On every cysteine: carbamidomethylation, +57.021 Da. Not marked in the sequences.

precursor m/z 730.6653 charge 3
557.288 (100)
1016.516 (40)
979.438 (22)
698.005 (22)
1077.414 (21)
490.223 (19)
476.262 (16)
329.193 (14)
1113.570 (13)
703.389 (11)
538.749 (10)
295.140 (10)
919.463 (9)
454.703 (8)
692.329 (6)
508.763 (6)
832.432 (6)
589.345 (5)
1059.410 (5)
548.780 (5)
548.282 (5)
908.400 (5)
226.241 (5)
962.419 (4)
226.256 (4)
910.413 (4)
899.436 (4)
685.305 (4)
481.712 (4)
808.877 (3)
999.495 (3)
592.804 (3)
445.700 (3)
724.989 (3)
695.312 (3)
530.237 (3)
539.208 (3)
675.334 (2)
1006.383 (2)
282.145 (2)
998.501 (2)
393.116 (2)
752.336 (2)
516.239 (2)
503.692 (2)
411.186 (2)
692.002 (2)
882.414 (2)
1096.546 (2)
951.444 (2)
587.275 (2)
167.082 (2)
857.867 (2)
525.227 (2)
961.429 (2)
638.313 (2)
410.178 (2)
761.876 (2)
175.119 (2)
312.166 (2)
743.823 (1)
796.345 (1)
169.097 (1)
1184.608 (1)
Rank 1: S[+79.9663]PQFQHSNAPPSENLFPGR
Match probability: 99%
Precursor mass error: +2.3 ppm
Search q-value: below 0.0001
Measured neutral mass: 2188.974 Da
Peaks accounted for:
557.29: y10^2+
1016.52: y9
979.44: b9-98
698.01: precursor-98^3+
1077.41: b9
490.22: b9-98^2+
476.26: y4
329.19: y3
1113.57: y10
703.39: y6
538.75: b10-98^2+
295.14: b3-98
919.46: y8
454.70: b8-98^2+
508.76: y9^2+
832.43: y7
589.35: y5
1059.41: b9-18
548.78: y10-17^2+
548.28: y10-18^2+
908.40: b8-98
899.44: y16^2+
808.88: b15-98^2+
999.50: y9-17
592.80: y11^2+
724.99: precursor-17^3+
695.31: b13-98^2+
539.21: b9^2+
1006.38: b8
282.15: PPS internal
998.50: y9-18
393.12: b3
752.34: b14-98^2+
503.69: b8^2+
411.19: PPSE internal
882.41: b16-98^2+
1096.55: y10-17
587.28: b11-98^2+
167.08: b2-98
857.87: b15^2+
525.23: PPSEN internal
638.31: PPSENL internal
410.18: HSNA internal
761.88: y14^2+
175.12: y1
312.17: y3-17
169.10: AP internal
1184.61: y11

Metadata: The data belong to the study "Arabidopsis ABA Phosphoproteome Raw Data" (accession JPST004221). Organism(s): Arabidopsis thaliana. Recorded for this sample: strain: Col-0; genotype: wild type; material: root; treatment: abscisic acid (ABA); dose: 50 µM; time: 0 min; extract: phosphopeptide enrichment (HAMMOC). Cleaved with trypsin. Instrument and fragmentation method: Q Exactive, HCD.